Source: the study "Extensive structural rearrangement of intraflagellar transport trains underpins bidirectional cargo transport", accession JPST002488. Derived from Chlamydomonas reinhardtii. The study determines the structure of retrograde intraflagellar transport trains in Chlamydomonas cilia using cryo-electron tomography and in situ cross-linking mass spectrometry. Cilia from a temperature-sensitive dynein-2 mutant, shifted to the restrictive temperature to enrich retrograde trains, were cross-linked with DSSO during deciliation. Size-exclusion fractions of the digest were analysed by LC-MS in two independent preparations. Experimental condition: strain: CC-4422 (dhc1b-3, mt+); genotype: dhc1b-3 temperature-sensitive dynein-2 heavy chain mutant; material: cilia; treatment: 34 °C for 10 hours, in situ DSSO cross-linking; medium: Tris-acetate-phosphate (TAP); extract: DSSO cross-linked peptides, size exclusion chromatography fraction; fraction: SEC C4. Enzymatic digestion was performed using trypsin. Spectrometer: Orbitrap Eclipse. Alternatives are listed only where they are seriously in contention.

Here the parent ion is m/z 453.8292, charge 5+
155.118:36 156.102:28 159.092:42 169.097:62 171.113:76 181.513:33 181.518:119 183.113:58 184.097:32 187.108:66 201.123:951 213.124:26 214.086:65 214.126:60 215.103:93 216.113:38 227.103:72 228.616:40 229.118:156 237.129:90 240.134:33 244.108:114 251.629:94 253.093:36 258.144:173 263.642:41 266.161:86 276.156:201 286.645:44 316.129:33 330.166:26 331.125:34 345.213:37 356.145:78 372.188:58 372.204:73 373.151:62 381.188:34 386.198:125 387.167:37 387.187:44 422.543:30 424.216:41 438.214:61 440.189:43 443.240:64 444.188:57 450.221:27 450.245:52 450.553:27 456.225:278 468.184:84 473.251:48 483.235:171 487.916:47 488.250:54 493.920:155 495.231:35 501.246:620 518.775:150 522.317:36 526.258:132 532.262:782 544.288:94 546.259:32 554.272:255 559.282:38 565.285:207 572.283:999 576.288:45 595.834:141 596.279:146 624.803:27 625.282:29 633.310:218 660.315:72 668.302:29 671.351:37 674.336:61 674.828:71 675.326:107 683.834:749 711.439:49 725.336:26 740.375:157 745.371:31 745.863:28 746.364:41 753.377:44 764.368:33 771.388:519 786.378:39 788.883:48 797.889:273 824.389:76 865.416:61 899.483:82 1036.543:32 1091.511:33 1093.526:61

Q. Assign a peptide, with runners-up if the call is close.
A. KGWEAVDLTNDHKPTAPEEK, very high

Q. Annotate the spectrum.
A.
immonium W	159.09
b2-NH3	169.10
AV internal	171.11
VD-CO internal	187.11
DL-CO internal	201.12
VD internal	215.10
GW-CO internal	216.11
PE internal	227.10
DL internal	229.12
GW internal	244.11
y4²⁺	251.63
DH internal	253.09
y2-H2O	258.14
HK internal	266.16
y2	276.16
b5²⁺	286.65
WE internal	316.13
DLT internal	330.17
TND internal	331.13
PEE internal	356.15
b3	372.20
GWE internal	373.15
DHK internal	381.19
y7²⁺	386.20
WEA internal	387.17
y3-H2O	387.19
y11³⁺	422.54
GWEA internal	444.19
y8²⁺	450.25
TNDH internal	468.18
a4	473.25
b4-H2O	483.24
y13³⁺	493.92
NDHK internal	495.23
b4	501.25
y9²⁺	518.78
y14³⁺	532.26
a5	544.29
b5-H2O	554.27
y15³⁺	565.29
b5	572.28
y10²⁺	576.29
y11-NH3²⁺	624.80
PTAPEE internal	625.28
y11²⁺	633.31
b6	671.35
y6	674.34
y12-NH3²⁺	675.33
y13²⁺	740.38
y7-H2O	753.38
y7	771.39
b7	786.38
y14-H2O²⁺	788.88
y14²⁺	797.89
y8	899.48
y9	1036.54